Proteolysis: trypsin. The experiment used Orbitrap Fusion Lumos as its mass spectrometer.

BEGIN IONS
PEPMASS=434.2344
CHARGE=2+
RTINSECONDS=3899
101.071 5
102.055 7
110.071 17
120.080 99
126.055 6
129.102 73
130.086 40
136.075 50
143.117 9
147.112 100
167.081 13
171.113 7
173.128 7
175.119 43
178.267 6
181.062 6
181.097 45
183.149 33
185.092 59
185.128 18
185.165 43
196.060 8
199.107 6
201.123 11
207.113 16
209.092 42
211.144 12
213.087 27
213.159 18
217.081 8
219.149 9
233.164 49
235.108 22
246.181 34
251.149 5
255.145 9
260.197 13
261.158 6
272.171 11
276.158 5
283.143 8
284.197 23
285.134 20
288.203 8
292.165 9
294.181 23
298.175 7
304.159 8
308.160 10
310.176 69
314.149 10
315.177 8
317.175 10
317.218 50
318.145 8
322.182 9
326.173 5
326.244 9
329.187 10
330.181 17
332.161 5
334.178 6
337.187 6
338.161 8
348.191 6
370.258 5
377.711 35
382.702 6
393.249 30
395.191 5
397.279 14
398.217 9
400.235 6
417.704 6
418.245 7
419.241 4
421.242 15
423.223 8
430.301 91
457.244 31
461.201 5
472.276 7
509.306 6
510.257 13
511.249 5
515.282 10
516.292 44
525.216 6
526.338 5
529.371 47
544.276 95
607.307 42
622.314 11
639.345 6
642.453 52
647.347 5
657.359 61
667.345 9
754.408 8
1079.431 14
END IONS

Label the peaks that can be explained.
{"147.112": "y1", "276.158": "y2", "423.223": "y3", "510.257": "y4", "607.307": "y5", "304.159": "y5^2", "261.158": "b2", "129.102": "y1-18", "130.086": "y1-17", "233.164": "a2", "102.055": "imm(E)", "120.080": "imm(F)"}

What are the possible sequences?
- FLPSFEK - 90%
Probable second peptide in the scan: DPISFYK, charge 2, m/z 435.22; its peaks: b2 213.087, y2 310.176, b3 326.173, y3 457.244, y4 544.276, y5 657.359, y6 754.408